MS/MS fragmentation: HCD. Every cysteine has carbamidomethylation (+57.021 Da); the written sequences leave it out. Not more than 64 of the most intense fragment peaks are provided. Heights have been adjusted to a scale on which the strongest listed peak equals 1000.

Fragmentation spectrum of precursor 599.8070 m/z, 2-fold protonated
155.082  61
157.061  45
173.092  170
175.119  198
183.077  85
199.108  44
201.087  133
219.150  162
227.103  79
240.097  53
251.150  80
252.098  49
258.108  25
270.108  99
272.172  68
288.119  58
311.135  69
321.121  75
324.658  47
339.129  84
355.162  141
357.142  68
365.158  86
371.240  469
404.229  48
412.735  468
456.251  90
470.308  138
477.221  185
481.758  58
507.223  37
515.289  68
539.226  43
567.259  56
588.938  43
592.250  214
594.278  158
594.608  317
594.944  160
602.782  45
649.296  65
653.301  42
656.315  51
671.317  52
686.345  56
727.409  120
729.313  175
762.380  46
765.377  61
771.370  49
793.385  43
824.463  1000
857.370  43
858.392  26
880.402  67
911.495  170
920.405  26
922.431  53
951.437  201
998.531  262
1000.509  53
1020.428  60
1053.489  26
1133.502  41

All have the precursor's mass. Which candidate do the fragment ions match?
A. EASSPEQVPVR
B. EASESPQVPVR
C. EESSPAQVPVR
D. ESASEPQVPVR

A, namely EASSPEQVPVR. b and y ions matched in the spectrum: 11 for A, 9 for B, 4 for C and 9 for D.

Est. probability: 99%
Matched peaks:
ion	m/z
a2	173.092
y1	175.119
b2-H2O	183.077
internal PE-CO	199.108
b2	201.087
internal PE	227.103
internal EQ-H2O	240.097
internal EQ	258.108
b3-H2O	270.108
b3	288.119
internal PEQ	355.162
b4-H2O	357.142
y3	371.240
y7²⁺	412.735
y8²⁺	456.251
y4	470.308
y6	727.409
y7	824.463
y8	911.495
y9	998.531